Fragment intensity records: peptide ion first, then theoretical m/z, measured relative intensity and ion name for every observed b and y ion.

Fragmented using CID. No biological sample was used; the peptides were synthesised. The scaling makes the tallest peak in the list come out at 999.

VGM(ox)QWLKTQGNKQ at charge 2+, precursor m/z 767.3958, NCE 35
275.171 | 128 y2
304.133 | 90 b3
389.214 | 38 y3
430.228 | 26 b7^2
432.191 | 166 b4
446.236 | 256 y4
544.781 | 26 b9^2
551.804 | 26 y9^2
573.292 | 102 b10^2
574.294 | 128 y5
615.833 | 141 y10^2
618.270 | 282 b5
630.314 | 128 b11^2
675.342 | 833 y6
689.351 | 333 y11^2
694.361 | 999 b12^2
717.862 | 666 y12^2
731.354 | 653 b6
803.437 | 858 y7
859.449 | 218 b7
916.521 | 756 y8
960.497 | 269 b8
1088.556 | 538 b9
1102.600 | 461 y9
1145.577 | 115 b10
1230.659 | 115 y10
1259.620 | 435 b11
1387.715 | 128 b12

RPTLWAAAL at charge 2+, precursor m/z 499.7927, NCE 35
203.139 | 50 y2
254.161 | 20 b2
345.213 | 10 y4
398.727 | 120 b7^2
434.245 | 999 b8^2
468.293 | 30 b4
654.372 | 30 b5
725.409 | 40 b6
796.446 | 120 b7
867.484 | 120 b8

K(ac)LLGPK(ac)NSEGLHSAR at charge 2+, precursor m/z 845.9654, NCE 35
246.156 | 20 y2
284.197 | 100 b2
333.188 | 120 y3
385.201 | 20 y7^2
397.281 | 260 b3
428.717 | 30 y8^2
454.302 | 50 b4
470.247 | 260 y4
485.739 | 20 y9^2
526.293 | 10 b9^2
551.355 | 30 b5
570.791 | 30 y10^2
583.331 | 50 y5
611.346 | 10 b11^2
619.318 | 300 y11^2
640.353 | 290 y6
647.829 | 500 y12^2
704.371 | 999 y13^2
721.461 | 80 b6
723.391 | 10 b13^2
760.913 | 110 y14^2
769.395 | 110 y7
835.504 | 50 b7
856.427 | 180 y8
922.536 | 40 b8
970.470 | 260 y9
1051.578 | 50 b9
1108.600 | 20 b10
1140.576 | 40 y10
1221.684 | 90 b11
1237.628 | 450 y11
1294.650 | 929 y12
1358.743 | 180 b12
1407.734 | 250 y13
1445.775 | 50 b13
1516.812 | 70 b14

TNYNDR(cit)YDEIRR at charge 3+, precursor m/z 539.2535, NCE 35
175.119 | 20 y1
216.098 | 180 b2
222.656 | 60 y3^2
287.177 | 80 y4^2
344.690 | 40 y5^2
379.161 | 40 b3
426.222 | 140 y6^2
493.204 | 20 b4
504.765 | 100 y7^2
522.207 | 270 b8^2
562.278 | 190 y8^2
573.347 | 10 y4
608.231 | 20 b5
619.300 | 270 y9^2
688.374 | 120 y5
700.831 | 999 y10^2
757.853 | 150 y11^2

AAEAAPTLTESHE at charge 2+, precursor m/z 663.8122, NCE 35
272.124 | 70 b3
285.119 | 10 y2
343.161 | 70 b4
414.198 | 330 b5
457.217 | 30 y8^2
501.194 | 30 y4
590.286 | 40 b12^2
592.775 | 100 y11^2
602.242 | 80 y5
628.294 | 30 y12^2
715.326 | 10 y6
725.383 | 30 b8
816.373 | 20 y7
826.430 | 30 b9
913.426 | 999 y8
984.463 | 160 y9
1055.500 | 70 y10

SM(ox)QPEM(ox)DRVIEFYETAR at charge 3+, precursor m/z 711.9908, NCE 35
235.075 | 50 b2
347.204 | 20 y3
363.133 | 60 b3
476.246 | 50 y4
504.200 | 20 b8^2
553.734 | 70 b9^2
589.229 | 10 b5
610.276 | 90 b10^2
639.310 | 90 y5
642.341 | 30 y10^2
674.797 | 110 b11^2
699.854 | 60 y11^2
748.331 | 50 b12^2
773.372 | 20 y12^2
786.378 | 100 y6
829.863 | 30 b13^2
837.893 | 20 y13^2
886.420 | 999 y14^2
894.384 | 20 b14^2
915.421 | 120 y7
950.449 | 579 y15^2
1028.505 | 50 y8

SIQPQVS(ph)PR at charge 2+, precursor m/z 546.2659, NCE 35
201.123 | 120 b2
272.172 | 50 y2
329.182 | 270 b3
333.652 | 20 y5^2
382.179 | 20 y6^2
439.170 | 150 y3
446.208 | 400 y7^2
502.750 | 10 y8^2
538.238 | 80 y4
653.362 | 100 b6
666.297 | 10 y5
763.350 | 999 y6
891.408 | 30 y7